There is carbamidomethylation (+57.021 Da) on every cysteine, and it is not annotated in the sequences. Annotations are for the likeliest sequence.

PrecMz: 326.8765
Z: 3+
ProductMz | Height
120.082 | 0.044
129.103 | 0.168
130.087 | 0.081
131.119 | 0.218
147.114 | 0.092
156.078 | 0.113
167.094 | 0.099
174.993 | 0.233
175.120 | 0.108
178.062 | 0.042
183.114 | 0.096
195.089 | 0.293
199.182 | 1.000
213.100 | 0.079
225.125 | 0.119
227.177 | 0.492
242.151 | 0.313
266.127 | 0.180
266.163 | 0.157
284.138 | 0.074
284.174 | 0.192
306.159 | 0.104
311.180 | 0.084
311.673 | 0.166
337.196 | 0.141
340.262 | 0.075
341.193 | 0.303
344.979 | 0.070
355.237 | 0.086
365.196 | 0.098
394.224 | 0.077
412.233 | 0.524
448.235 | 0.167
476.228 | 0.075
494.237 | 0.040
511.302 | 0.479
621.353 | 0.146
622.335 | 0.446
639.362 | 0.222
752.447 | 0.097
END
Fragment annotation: 147.11 -> y1+, 284.17 -> y2+, 341.19 -> y3+, 412.23 -> y4+, 511.30 -> y5+, 639.36 -> y6+, 752.45 -> y7+, 227.18 -> b2+, 340.26 -> b3+, 129.10 -> y1-H2O+, 130.09 -> y1-NH3+, 266.16 -> y2-H2O+, 394.22 -> y4-H2O+, 622.34 -> y6-NH3+, 311.67 -> y6-NH3++, 199.18 -> a2+, 167.09 -> int. GH-CO, 195.09 -> int. GH, 242.15 -> int. LQ, 266.13 -> int. AGH, 355.24 -> int. LLQ, 365.20 -> int. VAGH
Leading candidate: LLLQVAGHK (prob. 99%)
Modified residues: none; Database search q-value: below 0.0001; Measured neutral mass: 977.608 Da

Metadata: Species sampled: Arabidopsis thaliana. Sample details: strain: Col-0; genotype: wild type; material: seedlings (cotyledons); treatment: lincomycin; time: 6 days after sowing; extract: soluble protein fraction. Cleavage enzyme: trypsin. Measured on Q Exactive.